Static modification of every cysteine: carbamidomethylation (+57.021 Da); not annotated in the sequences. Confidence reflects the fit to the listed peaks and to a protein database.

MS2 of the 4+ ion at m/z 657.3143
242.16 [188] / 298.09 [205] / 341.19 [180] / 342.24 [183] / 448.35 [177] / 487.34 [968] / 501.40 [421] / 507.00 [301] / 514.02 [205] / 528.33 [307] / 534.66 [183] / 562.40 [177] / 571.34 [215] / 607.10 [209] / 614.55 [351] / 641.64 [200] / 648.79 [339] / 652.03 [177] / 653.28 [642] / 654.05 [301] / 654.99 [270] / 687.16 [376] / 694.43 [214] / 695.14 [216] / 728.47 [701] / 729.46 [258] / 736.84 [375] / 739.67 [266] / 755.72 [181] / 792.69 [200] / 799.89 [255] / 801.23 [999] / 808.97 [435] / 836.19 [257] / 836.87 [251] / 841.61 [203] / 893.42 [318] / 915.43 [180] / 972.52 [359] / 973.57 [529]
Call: CHDDQKELDACVEANLNLTRPK (firm, 99%)
Matched intensity: 44% | Bond coverage: 9 of 21 | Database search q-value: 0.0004 | From protein: NADH dehydrogenase [ubiquinone] 1 alpha subcomplex subunit 8 (ndua-8, Q9BL03) | Taxon: Caenorhabditis elegans | Observed mass: 2625.228 Da
What each peak is:
y(14)(2+) or b(13)(2+)	801.23
y(6)	728.47
prec-H2O(4+)	653.28
y(4)	501.40
b(11)(2+)	687.16
y(5)	614.55
b(15)(2+)	893.42
b(4)	528.33
y(6)+i	729.46
b(9)(2+)	571.34
b(10)(2+)	607.10
b(8)(2+) or y(9)(2+)	514.02
b(2)	298.09
y(7)	841.61
y(14)(3+) or b(13)(3+)	534.66

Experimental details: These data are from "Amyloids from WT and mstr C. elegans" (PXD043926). The sample was taken from Caenorhabditis elegans. The sample: strain: N2; genotype: wild type; material: whole worms; time: young adult; extract: amyloid enrichment (water-recovered, NaCl-precipitated insoluble fraction). The proteins had been digested by trypsin. MS/MS on Orbitrap Fusion Lumos, fragmentation by HCD. The fragment scans are low resolution (about ±0.5 m/z).